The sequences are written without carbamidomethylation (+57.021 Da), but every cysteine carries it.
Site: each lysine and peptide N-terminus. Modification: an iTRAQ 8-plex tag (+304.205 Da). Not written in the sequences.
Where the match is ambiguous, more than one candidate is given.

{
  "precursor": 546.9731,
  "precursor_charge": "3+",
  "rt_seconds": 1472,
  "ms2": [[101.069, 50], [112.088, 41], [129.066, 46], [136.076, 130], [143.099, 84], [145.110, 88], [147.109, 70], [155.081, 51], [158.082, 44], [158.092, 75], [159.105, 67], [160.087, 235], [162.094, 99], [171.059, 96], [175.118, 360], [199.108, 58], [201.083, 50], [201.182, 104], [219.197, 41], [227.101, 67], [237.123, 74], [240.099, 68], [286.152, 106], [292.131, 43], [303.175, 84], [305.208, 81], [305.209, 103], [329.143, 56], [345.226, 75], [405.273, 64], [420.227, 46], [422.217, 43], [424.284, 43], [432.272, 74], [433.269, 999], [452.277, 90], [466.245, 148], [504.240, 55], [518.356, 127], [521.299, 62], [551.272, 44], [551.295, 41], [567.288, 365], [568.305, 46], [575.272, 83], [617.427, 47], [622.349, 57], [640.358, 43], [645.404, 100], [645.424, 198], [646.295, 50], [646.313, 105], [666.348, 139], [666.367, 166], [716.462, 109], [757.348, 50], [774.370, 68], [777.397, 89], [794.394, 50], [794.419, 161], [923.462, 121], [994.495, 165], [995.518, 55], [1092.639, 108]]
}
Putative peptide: QLVAEQVTYQR
Conf.: 99%
Modified residues: only the fixed ones | Chemical formula: C65[13C]7H119N20[15N]O22 | Monoisotopic mass: 1637.9044 Da | Share of listed intensity explained: 54% | Bonds covered: 9 of 10 | Neutral mass: 1637.897 Da | Residues the ladder does not order: L2-V3
Fragment ions:
- 112.088: Imm-R-NH3
- 136.076: Imm-Y
- 158.092: y1-NH3
- 175.118: y1
- 286.152: y2-NH3
- 292.131: internal YQ
- 303.175: y2
- 329.143: internal AEQ
- 405.273: a1
- 433.269: b1
- 466.245: y3
- 518.356: a2
- 567.288: y4
- 617.427: a3
- 645.424: b3
- 666.348: y5
- 716.462: b4
- 777.397: y6-NH3
- 794.419: y6
- 923.462: y7
- 994.495: y8

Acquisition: The sample analysed here came from Mus musculus. Experimental condition: material: cultured fibroblast cells; time: 24 h treatment; medium: DMEM with 10% fetal bovine serum; mixed in run: normal NIH-3T3 and Ras-transformed NIH-3T3 cells treated with vehicle (DMSO), geldanamycin, PU-H71 or pochoxime A. Peptides were generated by digestion with trypsin. Spectra were acquired on TripleTOF 5600.